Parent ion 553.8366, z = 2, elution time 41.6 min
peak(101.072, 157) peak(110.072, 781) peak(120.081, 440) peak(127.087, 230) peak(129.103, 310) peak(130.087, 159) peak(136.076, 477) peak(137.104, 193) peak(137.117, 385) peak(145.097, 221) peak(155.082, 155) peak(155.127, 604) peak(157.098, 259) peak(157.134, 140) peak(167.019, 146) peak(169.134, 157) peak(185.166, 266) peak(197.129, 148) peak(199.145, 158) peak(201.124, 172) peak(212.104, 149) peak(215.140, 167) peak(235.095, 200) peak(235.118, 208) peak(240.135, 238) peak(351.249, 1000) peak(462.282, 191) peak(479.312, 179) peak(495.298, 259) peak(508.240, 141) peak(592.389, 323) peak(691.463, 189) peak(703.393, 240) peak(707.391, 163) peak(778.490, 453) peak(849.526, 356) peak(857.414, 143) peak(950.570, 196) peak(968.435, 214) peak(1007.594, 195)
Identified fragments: y_1 (155.127), y_3 (351.249), y_4 (479.312), y_5 (592.389), y_6 (691.463), y_7 (778.490), y_8 (849.526), y_9 (950.570), y_10 (1007.594), b_2 (157.098), y_1-H2O (137.117), y_4-NH3 (462.282), y_10-H2O(2+) (495.298), b_3-H2O (240.135), a_2 (129.103), int(PV-CO) (169.134), int(PV) (197.129), Imm-Q (101.072)
Rank 1: VGTASVLQPVK(+8.01) [99%]
Theoretical neutral mass: 1105.6587 Da
Mass error: -0.0 ppm
Intensity explained: 52%
Cleavages seen: 9 of 10
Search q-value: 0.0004
Protein: Transcriptional regulator QRICH1 (QRICH1, Q2TAL8)
Residues: 236-246
Taxon: Homo sapiens
Observed mass: 1105.659 Da

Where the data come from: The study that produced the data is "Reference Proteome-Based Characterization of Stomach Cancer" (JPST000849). Taxon: Homo sapiens. Experimental condition: strain: SNU-16; material: cells; health: stomach cancer; fraction: fraction 6. Proteins were proteolysed with trypsin. Mass spectrometer Q Exactive, fragmentation HCD.